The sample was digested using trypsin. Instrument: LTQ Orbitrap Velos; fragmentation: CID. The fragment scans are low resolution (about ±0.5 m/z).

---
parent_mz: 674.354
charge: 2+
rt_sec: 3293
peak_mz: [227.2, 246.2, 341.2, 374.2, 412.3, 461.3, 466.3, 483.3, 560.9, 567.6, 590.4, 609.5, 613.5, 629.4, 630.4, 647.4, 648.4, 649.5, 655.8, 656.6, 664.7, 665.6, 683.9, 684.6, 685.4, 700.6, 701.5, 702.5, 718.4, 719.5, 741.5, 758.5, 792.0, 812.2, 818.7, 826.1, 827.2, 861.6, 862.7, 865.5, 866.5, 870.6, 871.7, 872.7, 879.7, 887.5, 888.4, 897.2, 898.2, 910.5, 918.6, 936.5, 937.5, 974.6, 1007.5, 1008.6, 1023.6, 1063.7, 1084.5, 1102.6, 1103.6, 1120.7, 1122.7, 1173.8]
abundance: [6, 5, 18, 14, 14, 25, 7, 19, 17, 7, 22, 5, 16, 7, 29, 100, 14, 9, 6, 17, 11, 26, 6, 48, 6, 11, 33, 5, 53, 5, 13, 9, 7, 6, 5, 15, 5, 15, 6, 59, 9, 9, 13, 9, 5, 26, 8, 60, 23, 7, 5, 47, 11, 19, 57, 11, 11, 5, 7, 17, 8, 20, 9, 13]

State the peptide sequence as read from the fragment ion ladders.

A precursor at m/z 674.354 with charge 2+ means a neutral mass of 1346.693 Da.

y series, reading in from the C-terminus, initial value water plus a proton (19.018):
y2 246.2: +227.2 = a gap (could be A + R, or K/Q + V, or L/I + N, in either order)
y3 374.2: +128.0 = K/Q
y4 461.3: +87.1 = S
y5 590.4: +129.1 = E
y6 647.4: +57.0 = G
y7 718.4: +71.0 = A
y8 865.5: +147.1 = F
y9 936.5: +71.0 = A
y10 1007.5: +71.0 = A
y11 1120.7: +113.2 = L/I
End of the y ladder to MH+: 227.0 = a gap (could be A + R, or K/Q + V, or L/I + N, in either order)

Reading the b ions from the N-terminus, with a proton (1.007) as the start:
b 341.2: +340.2 = residues left unassigned
b 412.3: +71.1 = A
b 483.3: +71.0 = A
b 630.4: +147.1 = F
b 701.5: +71.1 = A
b 758.5: +57.0 = G
b 887.5: +129.0 = E
b 974.6: +87.1 = S
b 1102.6: +128.0 = K/Q
b 1173.8: +71.2 = A
Delta mass, final b ion to full peptide (MH+ minus water): 155.9 = R

These steps get as far as <227.0>LAAFAGES(K/Q)AR, leaving the gaps open. I and L are not distinguished.

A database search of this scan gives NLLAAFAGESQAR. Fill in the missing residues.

227.0: NL, 227.127 by calculation
The whole peptide comes to 1346.694 Da, against 1346.693 measured.

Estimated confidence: very strong, 99%
Fragment matches: 246.2 y2+, 374.2 y3+, 461.3 y4+, 590.4 y5+, 647.4 y6+, 718.4 y7+, 865.5 y8+, 936.5 y9+, 1007.5 y10+, 1120.7 y11+, 560.9 y11++, 341.2 b3+, 412.3 b4+, 483.3 b5+, 630.4 b6+, 701.5 b7+, 758.5 b8+, 887.5 b9+, 974.6 b10+, 1102.6 b11+, 1173.8 b12+, 629.4 y6-H2O+, 918.6 y9-H2O+, 466.3 b5-NH3+, 613.5 b6-NH3+, 741.5 b8-NH3+, 1084.5 b11-H2O+, 665.6 prec-H2O++, 648.4 y6+ iso1, 702.5 b7+ iso1, 719.5 y7+ iso1, 866.5 y8+ iso1, 888.4 b9+ iso1, 937.5 y9+ iso1, 1008.6 y10+ iso1